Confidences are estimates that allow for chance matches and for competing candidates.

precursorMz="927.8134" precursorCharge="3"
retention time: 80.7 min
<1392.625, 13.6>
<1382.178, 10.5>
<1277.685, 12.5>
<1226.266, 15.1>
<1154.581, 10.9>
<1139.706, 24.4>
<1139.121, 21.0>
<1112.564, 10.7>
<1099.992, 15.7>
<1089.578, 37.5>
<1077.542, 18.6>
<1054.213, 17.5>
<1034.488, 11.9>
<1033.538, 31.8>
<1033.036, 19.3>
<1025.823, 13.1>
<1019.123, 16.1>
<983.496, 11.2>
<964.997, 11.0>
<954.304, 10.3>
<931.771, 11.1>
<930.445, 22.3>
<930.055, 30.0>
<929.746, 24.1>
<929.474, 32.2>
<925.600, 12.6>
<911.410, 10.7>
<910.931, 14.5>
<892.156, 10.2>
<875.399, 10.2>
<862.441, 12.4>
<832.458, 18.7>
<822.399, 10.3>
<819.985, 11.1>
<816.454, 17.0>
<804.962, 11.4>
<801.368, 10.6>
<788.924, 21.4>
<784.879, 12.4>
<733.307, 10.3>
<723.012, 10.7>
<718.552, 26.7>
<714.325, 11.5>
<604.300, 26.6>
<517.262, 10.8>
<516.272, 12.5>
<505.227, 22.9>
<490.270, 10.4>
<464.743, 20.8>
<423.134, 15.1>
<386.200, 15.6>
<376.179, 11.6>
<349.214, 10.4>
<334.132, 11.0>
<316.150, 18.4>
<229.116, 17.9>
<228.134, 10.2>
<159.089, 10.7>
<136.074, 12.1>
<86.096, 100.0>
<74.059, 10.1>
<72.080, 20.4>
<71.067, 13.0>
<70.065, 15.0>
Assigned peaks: immonium P at 70.065, immonium V at 72.080, immonium L/I at 86.096, immonium W at 159.089, b2 at 229.116, b3 at 376.179, y8^2 at 464.743, b4 at 505.227, b5 at 604.300, b7 at 816.454, y15^2 at 862.441, y17^2 at 983.496, y18^2 at 1033.036, y18^2 isotope at 1033.538, y19^2 at 1089.578, y20^2 at 1139.121
Hits:
- LDFEVIVIERPWGEGIPLDDLEAR	0.90
Explained intensity: 36%
Bond coverage: 8 of 23
Protein match: Serine-glyoxylate aminotransferase (sgaA, G4T3S7)
Location: 101-124
Taxon: Methylotuvimicrobium alcaliphilum
Measured neutral mass: 2780.418 Da

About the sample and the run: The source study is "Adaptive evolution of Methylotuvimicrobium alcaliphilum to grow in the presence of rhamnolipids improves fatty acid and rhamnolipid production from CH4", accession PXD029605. Organism of origin: Methylotuvimicrobium alcaliphilum 20Z. Sample conditions: material: cells; medium: Pi medium with methane. Proteins were cut into peptides with trypsin. Run on 6550 iFunnel Q-TOF LC/MS.